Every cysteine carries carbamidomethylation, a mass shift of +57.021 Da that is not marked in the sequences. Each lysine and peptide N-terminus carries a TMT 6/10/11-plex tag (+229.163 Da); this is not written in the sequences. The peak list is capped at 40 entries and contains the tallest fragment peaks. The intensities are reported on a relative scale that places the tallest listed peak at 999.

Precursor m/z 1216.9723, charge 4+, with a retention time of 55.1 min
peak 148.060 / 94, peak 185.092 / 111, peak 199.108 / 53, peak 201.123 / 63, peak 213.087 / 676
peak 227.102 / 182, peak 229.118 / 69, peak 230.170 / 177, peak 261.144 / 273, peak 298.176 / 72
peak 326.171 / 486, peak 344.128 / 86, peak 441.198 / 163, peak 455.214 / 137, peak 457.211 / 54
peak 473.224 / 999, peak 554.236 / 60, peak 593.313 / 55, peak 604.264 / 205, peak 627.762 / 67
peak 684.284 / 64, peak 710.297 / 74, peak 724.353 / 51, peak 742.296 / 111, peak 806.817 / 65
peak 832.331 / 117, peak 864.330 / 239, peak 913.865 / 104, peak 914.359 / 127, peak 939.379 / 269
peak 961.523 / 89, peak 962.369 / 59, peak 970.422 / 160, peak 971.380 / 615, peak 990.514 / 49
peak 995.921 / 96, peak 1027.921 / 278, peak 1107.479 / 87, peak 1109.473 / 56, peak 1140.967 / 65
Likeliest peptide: FSEMMDHM[Oxidation]GGDEDVDLPEVDGADDDS[Phospho]QDS[Phospho]DDEKMPDLE (prob. 90%)
Calculated monoisotopic mass: 4863.8512 Da | Error: +1.8 ppm | Share of listed intensity explained: 88% | Order not fixed by the main ion series: F1-E3, M5-D6, G9-D11, P17-E18, V19-E32, P35-D36
Assigned peaks: 473.224 -> y4, 213.087 -> int(PD), 971.380 -> b15++, 326.171 -> int(DLP), 1027.921 -> b16++, 261.144 -> y2, 864.330 -> b13++, 604.264 -> y5, 227.102 -> int(PE), 230.170 -> whole tag, 441.198 -> int(PEVD), 970.422 -> b6, 455.214 -> y4-H2O, 914.359 -> b14++ M+1, 742.296 -> b11++, 185.092 -> int(PD-CO), 913.865 -> b14++, 148.060 -> y1, 961.523 -> y6, 1107.479 -> b7, 344.128 -> int(MPD), 229.118 -> int(DL), 627.762 -> b8++, 1140.967 -> b18++, 806.817 -> b12++, 201.123 -> int(DL-CO), 962.369 -> b15-H2O++, 593.313 -> b3, 457.211 -> int(MPDL), 199.108 -> int(PE-CO), 724.353 -> b4

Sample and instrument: The specimen is from Mus musculus. Sample conditions: material: liver; extract: phosphopeptides (IMAC enrichment). The peptides come from proteins digested with trypsin. MS2 spectra: HCD, acquired on Q Exactive Plus.